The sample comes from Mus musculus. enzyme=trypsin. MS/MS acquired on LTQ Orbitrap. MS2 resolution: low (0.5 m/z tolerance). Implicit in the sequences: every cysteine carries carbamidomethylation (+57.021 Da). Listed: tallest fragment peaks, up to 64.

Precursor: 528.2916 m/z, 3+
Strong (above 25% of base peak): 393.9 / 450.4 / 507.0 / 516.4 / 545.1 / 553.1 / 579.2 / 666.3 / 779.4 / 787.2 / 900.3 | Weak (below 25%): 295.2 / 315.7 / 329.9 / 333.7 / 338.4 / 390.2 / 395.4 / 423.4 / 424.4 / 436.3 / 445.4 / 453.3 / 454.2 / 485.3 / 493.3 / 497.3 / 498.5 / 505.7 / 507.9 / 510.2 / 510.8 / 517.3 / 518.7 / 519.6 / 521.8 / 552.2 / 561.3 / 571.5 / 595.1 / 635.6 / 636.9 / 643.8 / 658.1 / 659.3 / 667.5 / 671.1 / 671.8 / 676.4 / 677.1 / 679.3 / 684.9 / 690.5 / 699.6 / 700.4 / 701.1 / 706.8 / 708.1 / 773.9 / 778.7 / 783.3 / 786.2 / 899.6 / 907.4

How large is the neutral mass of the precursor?
The calculation (m/z − 1.00728) × 3 returns 1581.853 Da.

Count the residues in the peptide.
Number of residues: 14.

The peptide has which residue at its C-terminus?
It is lysine (K).

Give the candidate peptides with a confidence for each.
QPAEHLQLLEEAAK[Label:13C(6)], 99%

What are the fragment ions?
{"y3": 295.2, "y4": 424.4, "y5": 553.1, "y6": 666.3, "y6^2+": 333.7, "y7": 779.4, "y7^2+": 390.2, "y8": 907.4, "y9^2+": 510.8, "y10^2+": 579.2, "y11^2+": 643.8, "y12^2+": 679.3, "y12^3+": 453.3, "b6": 676.4, "y8-H2O^2+": 445.4, "b5-H2O": 545.1, "b7-H2O^2+": 393.9, "b8-H2O^2+": 450.4, "b9-H2O^2+": 507.0, "y6 13C": 667.5}

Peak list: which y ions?
y3, y4, y5, y6, y7, y8, y9, y10, y11 and y12.